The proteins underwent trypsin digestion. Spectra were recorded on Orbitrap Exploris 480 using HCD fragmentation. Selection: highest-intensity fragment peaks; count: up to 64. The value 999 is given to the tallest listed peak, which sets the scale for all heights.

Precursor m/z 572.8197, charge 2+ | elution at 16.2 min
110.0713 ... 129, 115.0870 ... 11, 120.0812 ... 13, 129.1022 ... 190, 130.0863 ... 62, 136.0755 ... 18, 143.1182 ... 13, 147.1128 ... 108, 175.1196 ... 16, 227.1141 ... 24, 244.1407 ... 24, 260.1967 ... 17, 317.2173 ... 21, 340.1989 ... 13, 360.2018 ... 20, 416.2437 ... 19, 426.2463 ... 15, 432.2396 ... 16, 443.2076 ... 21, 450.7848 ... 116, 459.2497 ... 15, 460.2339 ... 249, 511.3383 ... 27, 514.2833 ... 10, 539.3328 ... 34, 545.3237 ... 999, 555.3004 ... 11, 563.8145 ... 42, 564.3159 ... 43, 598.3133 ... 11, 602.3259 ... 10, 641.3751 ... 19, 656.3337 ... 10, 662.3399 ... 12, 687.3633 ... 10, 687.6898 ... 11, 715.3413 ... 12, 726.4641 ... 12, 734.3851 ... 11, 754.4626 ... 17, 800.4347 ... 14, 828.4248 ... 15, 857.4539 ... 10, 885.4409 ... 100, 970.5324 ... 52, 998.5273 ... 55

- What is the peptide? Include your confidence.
  1) EDQRVSLGIK (confidence 99%)

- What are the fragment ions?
  y(1)-H2O (129.1022); y(1)-NH3 (130.0863); y(1) (147.1128); y(2) (260.1967); y(3) (317.2173); y(8)(2+) (450.7848); prec-H2O(2+) (563.8145); prec-H2O(2+) 13C (564.3159); b(6) (715.3413); b(7) (828.4248); b(8) (885.4409); a(9) (970.5324); b(9) (998.5273)

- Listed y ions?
  y1, y2, y3 and y8.